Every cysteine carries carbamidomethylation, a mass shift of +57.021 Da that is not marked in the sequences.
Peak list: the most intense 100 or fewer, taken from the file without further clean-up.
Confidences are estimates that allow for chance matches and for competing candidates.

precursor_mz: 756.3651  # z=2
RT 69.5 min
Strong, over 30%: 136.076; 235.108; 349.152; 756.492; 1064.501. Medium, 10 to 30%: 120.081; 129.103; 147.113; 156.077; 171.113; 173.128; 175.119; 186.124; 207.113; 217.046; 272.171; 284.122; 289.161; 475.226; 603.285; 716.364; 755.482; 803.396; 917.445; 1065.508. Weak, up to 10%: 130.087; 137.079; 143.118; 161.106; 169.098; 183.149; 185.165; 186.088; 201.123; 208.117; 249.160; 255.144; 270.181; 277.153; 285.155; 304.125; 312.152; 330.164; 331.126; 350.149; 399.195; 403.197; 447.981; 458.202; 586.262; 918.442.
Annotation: y1 +R 175.119; y2 +N 289.161; y4 +GE 475.226; y5 +Q 603.285; y6 +L 716.364; y7 +S 803.396; y8 +N 917.445; y9 +F 1064.501; b2 +YA 235.108; b3 +N 349.152; y4-NH3 458.202; y5-NH3 586.262; a2 207.113; internal SL-CO 173.128; internal AN 186.088; internal SL 201.123; internal ANV 285.155; immonium F 120.081; immonium Y 136.076; immonium Y M+1 137.079; a2 M+1 208.117; y8 M+1 918.442; y9 M+1 1065.508
Match: YANVFNSLQGENR (99%)
Mods: none
Elemental formula: C65H98N20O22
Bonds covered: 10 of 12
Species: Proteus mirabilis
Residues the ladder does not order: Y1-A2, G10-E11

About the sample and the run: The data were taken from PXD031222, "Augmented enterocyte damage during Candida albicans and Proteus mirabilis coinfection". The study covers Candida albicans and Proteus mirabilis HI4320. Sample conditions: strain: HI4320; medium: KBM cell culture medium; treatment: none (unconditioned medium); time: 5 h. Proteins were proteolysed with trypsin. Mass spectrometer used: Q Exactive HF.